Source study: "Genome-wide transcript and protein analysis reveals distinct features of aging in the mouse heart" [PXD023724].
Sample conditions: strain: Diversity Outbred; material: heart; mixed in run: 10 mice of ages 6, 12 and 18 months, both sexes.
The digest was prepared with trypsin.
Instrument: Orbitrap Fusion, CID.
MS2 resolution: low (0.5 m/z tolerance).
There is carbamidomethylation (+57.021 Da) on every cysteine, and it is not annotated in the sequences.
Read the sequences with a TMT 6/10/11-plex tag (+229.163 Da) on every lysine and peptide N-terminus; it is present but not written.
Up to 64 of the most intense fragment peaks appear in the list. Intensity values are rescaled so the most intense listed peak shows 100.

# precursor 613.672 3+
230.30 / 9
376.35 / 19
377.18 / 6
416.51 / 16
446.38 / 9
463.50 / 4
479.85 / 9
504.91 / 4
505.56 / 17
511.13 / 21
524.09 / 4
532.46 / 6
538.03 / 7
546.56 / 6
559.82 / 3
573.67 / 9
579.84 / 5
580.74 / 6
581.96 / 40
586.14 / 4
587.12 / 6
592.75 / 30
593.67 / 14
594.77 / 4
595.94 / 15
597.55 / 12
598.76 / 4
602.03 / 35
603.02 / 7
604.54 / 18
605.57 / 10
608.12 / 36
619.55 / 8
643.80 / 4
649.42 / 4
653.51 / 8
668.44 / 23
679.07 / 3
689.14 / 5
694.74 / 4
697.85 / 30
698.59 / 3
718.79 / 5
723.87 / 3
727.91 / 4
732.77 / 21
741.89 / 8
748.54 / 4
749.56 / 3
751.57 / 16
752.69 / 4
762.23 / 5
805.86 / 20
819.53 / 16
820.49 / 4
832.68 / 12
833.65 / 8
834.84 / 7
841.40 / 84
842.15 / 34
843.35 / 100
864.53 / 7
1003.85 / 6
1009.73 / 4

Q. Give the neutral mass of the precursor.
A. The m/z less the proton mass (1.00728), all multiplied by 3, is 1837.994 Da.

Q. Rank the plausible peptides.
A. {"SEFSALRAENEK": 0.99}

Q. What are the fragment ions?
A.
mz,ion
608.12,parent-H2O+++
602.03,b9-H2O++
697.85,y10++
511.13,b7++
732.77,b11++
376.35,y1
505.56,y2
416.51,y9+++
751.57,b5
819.53,y5
446.38,b2
619.55,y3
864.53,b6
377.18,y1 13C
580.74,y8++
546.56,b8++
762.23,y11++
752.69,b5 13C
820.49,y5 13C
748.54,y4

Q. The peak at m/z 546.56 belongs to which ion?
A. The peak at m/z 546.56 is b8++: the first 8 residues (SEFSALRA), charge 2+.

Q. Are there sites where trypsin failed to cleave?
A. n = 1; after R7.

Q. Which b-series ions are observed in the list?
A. b2, b5, b6, b7, b8 and b11.

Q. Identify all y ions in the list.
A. y1, y2, y3, y4, y5, y8, y9, y10 and y11.